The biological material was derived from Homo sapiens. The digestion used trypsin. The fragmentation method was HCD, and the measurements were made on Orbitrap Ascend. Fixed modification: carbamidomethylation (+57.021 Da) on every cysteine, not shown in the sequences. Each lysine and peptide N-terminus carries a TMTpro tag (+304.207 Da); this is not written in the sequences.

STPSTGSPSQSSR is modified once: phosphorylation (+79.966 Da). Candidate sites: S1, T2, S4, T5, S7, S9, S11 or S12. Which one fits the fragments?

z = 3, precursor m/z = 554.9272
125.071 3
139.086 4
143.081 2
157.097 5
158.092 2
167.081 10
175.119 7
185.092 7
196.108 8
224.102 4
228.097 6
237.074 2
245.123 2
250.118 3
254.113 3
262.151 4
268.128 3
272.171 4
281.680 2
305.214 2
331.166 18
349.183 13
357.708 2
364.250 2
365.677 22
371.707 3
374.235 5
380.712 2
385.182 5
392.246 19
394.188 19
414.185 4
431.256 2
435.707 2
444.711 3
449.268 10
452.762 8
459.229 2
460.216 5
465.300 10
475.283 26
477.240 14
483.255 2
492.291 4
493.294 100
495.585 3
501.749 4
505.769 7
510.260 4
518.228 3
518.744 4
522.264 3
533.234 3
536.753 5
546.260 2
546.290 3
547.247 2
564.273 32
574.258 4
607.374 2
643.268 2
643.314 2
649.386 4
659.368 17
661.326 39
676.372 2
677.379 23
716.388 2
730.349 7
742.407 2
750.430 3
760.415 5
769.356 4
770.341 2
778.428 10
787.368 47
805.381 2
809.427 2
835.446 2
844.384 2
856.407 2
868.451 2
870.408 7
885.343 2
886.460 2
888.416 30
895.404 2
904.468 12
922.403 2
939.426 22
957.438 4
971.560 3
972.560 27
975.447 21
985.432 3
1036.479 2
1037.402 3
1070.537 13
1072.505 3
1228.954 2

The signal assigned to b5 at 778.428, b6 at 835.446 and y8 at 885.343 is compatible with S7 and not with T5. The ions y5 at 564.273 and y6 at 661.326 fit S7 and not S9. With the modification on S7 there is a fit to b4 at 677.379, b5 at 778.428 and y8 at 885.343; with it on S4 there is not. The position is S7, as in STPSTGS[Phospho]PSQSSR.

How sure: 0.99
What each peak is: 175.119 (y1) | 262.151 (y2) | 349.183 (y3) | 477.240 (y4) | 564.273 (y5) | 661.326 (y6) | 331.166 (y6++) | 885.343 (y8) | 392.246 (b1) | 493.294 (b2) | 677.379 (b4) | 778.428 (b5) | 835.446 (b6) | 158.092 (y1-NH3) | 245.123 (y2-NH3) | 459.229 (y4-H2O) | 460.216 (y4-NH3) | 546.260 (y5-H2O) | 547.247 (y5-NH3) | 643.314 (y6-H2O) | 730.349 (y7-H3PO4) | 365.677 (y7-H3PO4++) | 787.368 (y8-H3PO4) | 394.188 (y8-H3PO4++) | 888.416 (y9-H3PO4) | 444.711 (y9-H3PO4++) | 975.447 (y10-H3PO4) | 1072.505 (y11-H3PO4) | 536.753 (y11-H3PO4++) | 475.283 (b2-H2O) | 659.368 (b4-H2O) | 760.415 (b5-H2O) | 904.468 (b7-H3PO4) | 364.250 (a1) | 465.300 (a2) | 649.386 (a4) | 750.430 (a5) | 522.264 (parent-H3PO4+++) | 157.097 (internal-PS-CO) | 167.081 (internal-PS-H2O) | 185.092 (internal-PS) | 305.214 (intact tag)